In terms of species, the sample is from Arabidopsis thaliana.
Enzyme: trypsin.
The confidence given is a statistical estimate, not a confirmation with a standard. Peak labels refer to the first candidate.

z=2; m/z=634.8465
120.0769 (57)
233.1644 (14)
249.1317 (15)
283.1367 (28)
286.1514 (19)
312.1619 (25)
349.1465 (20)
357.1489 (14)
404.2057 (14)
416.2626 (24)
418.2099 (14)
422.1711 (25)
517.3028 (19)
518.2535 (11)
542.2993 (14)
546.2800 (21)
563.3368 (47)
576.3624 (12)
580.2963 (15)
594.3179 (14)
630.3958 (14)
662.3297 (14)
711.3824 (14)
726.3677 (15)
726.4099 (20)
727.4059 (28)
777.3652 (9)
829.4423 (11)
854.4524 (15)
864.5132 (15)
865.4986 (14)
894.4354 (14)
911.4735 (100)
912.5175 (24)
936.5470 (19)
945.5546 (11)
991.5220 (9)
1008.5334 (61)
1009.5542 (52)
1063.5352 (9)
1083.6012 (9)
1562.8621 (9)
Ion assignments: y(4) 416.2626; y(5) 563.3368; y(7) 854.4524; y(8) 911.4735; y(9) 1008.5334; y(3)-NH3 286.1514; y(8)-NH3 894.4354; a(2) 233.1644
Candidate: IFPGQYFLAGR
How sure: 0.99
PTMs: none; Chemical formula: C62H89N15O14; Calculated monoisotopic mass: 1267.6713 Da; Intensity explained: 32%; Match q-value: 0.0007